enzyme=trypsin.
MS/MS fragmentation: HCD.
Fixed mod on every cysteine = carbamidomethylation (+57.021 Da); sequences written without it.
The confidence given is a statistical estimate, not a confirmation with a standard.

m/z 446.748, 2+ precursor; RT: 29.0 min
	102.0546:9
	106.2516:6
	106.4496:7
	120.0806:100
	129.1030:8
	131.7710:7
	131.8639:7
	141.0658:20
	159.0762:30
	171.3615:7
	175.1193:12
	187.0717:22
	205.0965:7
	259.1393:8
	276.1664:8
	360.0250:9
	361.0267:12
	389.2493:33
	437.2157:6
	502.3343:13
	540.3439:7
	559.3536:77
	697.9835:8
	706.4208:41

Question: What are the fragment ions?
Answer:
175.1193 y1
276.1664 y2
389.2493 y3
502.3343 y4
559.3536 y5
706.4208 y6
187.0717 b2
259.1393 y2-NH3
159.0762 a2
205.0965 FG internal
102.0546 E immonium
120.0806 F immonium

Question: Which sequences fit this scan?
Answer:
  GEFGIITR (0.99)

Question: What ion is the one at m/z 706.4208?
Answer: The peak at m/z 706.4208 is y6: the last 6 residues (FGIITR), charge 1+.

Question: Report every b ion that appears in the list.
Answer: b2.

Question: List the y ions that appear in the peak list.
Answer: y1, y2, y3, y4, y5 and y6.

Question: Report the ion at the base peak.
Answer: Peak m/z 120.0806 -> F immonium: the immonium ion of phenylalanine.